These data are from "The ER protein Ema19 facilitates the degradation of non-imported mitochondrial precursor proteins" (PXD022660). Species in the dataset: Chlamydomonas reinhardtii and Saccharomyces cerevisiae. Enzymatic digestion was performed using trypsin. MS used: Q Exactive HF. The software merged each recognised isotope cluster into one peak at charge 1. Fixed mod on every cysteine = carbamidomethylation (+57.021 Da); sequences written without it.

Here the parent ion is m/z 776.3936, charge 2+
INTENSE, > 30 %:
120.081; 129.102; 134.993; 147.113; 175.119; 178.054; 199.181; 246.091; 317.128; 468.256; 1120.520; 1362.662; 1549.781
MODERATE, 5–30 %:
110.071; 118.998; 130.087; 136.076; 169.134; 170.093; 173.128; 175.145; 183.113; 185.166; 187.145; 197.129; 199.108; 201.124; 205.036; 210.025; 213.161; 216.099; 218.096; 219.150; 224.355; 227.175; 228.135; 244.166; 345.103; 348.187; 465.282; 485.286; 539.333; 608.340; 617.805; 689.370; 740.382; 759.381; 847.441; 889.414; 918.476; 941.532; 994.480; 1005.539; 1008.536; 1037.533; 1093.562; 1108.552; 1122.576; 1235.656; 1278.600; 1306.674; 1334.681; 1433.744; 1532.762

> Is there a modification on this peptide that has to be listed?
Modifications to report: none.

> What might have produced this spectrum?
NMALNGTLEFLNSK, high

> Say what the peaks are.
147.113 = y1, 348.187 = y3, 608.340 = y5, 1008.536 = y9, 1122.576 = y10, 1235.656 = y11, 246.091 = b2, 317.128 = b3, 129.102 = y1-H2O, 130.087 = y1-NH3, 218.096 = a2, 120.081 = imm(F)

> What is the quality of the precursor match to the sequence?
Against the calculated m/z of 776.3954, the error is -2.3 ppm.

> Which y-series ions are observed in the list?
y1, y3, y5, y9, y10 and y11.

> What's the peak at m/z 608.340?
m/z 608.340 is identified as y5, representing the last 5 residues (FLNSK), charge 1+.